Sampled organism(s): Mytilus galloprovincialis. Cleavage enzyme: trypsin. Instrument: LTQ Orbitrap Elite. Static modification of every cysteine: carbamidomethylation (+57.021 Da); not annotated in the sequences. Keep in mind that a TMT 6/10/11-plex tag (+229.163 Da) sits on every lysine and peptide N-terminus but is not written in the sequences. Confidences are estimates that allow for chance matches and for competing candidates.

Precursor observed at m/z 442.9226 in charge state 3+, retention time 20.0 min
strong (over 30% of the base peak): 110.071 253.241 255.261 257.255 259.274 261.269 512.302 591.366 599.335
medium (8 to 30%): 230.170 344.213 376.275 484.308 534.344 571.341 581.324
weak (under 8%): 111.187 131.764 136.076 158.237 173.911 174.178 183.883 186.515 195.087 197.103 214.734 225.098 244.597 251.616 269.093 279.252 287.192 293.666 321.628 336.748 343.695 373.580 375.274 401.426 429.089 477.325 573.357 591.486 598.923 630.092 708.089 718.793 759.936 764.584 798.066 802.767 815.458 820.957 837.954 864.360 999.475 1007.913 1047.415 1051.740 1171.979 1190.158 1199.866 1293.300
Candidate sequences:
1) GGPASHGGTK | 99%
Chemical formula: C51[13C]8H97N15[15N]2O17
Monoisotopic mass: 1325.7457 Da
Source protein: Large ribosomal subunit protein uL3m (MGAL_10B013492, A0A8B6ETQ1)
Location: 239-248
Observed mass: 1325.746 Da
Ion assignments: imm. H 110.071, y4 591.366, b5 599.335, b4 512.302, a4 484.308, b2 344.213, cleaved tag 230.170, a5 571.341, y3 534.344, b5-H2O 581.324, y1 376.275, internal SH-CO 197.103, y2 477.325, b1 287.192, internal SH 225.098, y4-H2O 573.357, y6 815.458, internal HG 195.087